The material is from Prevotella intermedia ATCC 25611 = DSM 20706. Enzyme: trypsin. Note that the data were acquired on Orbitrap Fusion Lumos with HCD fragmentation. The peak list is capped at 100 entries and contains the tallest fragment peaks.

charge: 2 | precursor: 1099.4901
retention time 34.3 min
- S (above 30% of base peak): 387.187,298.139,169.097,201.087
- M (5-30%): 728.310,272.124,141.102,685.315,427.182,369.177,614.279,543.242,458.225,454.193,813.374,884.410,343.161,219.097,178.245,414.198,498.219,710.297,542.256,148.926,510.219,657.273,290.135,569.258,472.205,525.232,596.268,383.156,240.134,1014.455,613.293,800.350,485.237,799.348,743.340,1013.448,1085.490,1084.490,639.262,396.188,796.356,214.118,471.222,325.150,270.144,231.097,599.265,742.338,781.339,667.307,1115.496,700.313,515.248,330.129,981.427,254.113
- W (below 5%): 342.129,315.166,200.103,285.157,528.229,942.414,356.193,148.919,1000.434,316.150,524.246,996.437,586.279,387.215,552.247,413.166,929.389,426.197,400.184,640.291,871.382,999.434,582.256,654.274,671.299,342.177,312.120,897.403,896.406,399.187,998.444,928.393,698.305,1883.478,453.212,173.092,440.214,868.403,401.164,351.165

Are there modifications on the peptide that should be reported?
No.

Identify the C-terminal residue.
A, that is, alanine.

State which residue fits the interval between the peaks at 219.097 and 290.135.
Spacing 71.038 -> alanine (A), residue mass 71.037.

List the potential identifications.
AAEAEAAAQAEAPAEETEAPAEA, 99%

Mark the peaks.
141.102: AP-28 internal; 169.097: AP internal; 200.103: AQ internal; 201.087: y2-18; 214.118: AAA internal; 219.097: y2; 231.097: ET internal; 240.134: APA internal; 254.113: b3-18; 272.124: b3; 290.135: y3; 298.139: EAP internal; 312.120: EAE-18 internal; 315.166: a4; 325.150: b4-18; 330.129: EAE internal; 342.177: AAAQ internal; 343.161: b4; 369.177: y4-18; 387.187: y4; 399.187: TEAP internal; 400.184: AQAE internal; 401.164: AEAE internal; 427.182: PAEE internal; 440.214: y5-18; 454.193: b5-18; 458.225: y5; 472.205: b5; 515.248: a6; 525.232: b6-18; 528.229: PAEET internal; 543.242: b6; 569.258: y6-18; 586.279: a7; 596.268: b7-18; 614.279: b7; 657.273: PAEETE internal; 667.307: b8-18; 685.315: b8; 799.348: y8-18; 800.350: y8-18 iso1; 813.374: b9; 884.410: b10; 928.393: y9-18; 929.389: y9-18 iso1; 999.434: y10-18; 1000.434: y10-18 iso1; 1013.448: b11; 1014.455: b11 iso1; 1084.490: b12; 1085.490: b12 iso1

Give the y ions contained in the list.
y2, y3, y4 and y5.

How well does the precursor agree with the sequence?
The theoretical m/z is 1099.4902, which gives an error of -0.1 ppm.

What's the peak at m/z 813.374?
That peak, m/z 813.374, is b9: the first 9 residues (AAEAEAAAQ), charge 1+.